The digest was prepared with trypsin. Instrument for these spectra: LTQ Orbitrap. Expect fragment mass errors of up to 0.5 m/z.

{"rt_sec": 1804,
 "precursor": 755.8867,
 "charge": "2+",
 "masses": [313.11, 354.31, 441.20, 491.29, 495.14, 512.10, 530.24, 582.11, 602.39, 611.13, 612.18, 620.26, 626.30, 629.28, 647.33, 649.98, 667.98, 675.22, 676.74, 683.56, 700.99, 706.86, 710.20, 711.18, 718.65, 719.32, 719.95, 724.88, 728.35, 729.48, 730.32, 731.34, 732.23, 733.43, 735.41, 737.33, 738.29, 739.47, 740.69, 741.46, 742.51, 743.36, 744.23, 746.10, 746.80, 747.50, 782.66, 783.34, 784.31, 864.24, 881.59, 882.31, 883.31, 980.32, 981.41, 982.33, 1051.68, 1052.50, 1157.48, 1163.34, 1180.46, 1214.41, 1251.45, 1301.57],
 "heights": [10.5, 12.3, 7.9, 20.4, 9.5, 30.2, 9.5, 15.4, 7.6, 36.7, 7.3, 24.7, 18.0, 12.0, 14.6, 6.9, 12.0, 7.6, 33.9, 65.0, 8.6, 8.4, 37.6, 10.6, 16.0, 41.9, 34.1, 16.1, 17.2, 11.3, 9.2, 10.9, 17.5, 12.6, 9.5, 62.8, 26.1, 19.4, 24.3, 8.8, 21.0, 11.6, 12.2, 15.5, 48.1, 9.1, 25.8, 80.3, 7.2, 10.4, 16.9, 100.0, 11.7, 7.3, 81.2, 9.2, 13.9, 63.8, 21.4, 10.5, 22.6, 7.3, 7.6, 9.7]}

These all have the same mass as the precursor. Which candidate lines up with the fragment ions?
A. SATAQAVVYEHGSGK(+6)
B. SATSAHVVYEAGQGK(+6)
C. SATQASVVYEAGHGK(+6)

A fits best. Counting the matched b and y ions gives 17 for A, 4 for B and 6 for C.

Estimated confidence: 99%
Annotated peaks: 313.11 is b4-H2O | 441.20 is b5-H2O | 491.29 is y5 | 530.24 is b6 | 602.39 is y6-H2O | 620.26 is y6 | 626.30 is y12++ | 629.28 is b7 | 676.74 is y13++ | 728.35 is b8 | 746.80 is prec-H2O++ | 783.34 is y7 | 784.31 is y7 iso1 | 882.31 is y8 | 883.31 is y8 iso1 | 981.41 is y9 | 982.33 is y9 iso1 | 1052.50 is y10 | 1157.48 is b11 | 1180.46 is y11 | 1214.41 is b12 | 1251.45 is y12 | 1301.57 is b13